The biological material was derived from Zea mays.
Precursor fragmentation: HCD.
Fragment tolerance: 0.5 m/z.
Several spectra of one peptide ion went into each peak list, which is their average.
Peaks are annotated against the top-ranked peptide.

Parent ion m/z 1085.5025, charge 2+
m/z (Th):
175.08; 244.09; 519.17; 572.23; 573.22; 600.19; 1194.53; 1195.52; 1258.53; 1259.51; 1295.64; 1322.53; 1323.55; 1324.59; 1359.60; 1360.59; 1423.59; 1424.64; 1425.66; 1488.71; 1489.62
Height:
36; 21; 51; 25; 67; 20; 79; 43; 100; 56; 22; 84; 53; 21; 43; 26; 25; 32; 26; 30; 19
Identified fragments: 175.08 -> y1 +R, 573.22 -> y7, 1322.53 -> y13, 1423.59 -> y14 +T, 519.17 -> b4, 600.19 -> b5-H2O, 1323.55 -> y13 iso1
Interpretation: EFLEVETPMM[+15.9949]NM[+15.9949]IAGGAAAR
P(correct): 0.40
Alternatives: EFLEVETPM[+15.9949]MNM[+15.9949]IAGGAAAR 0.30; EFLEVETPM[+15.9949]M[+15.9949]NMIAGGAAAR 0.20
These differ only in where the modification sits.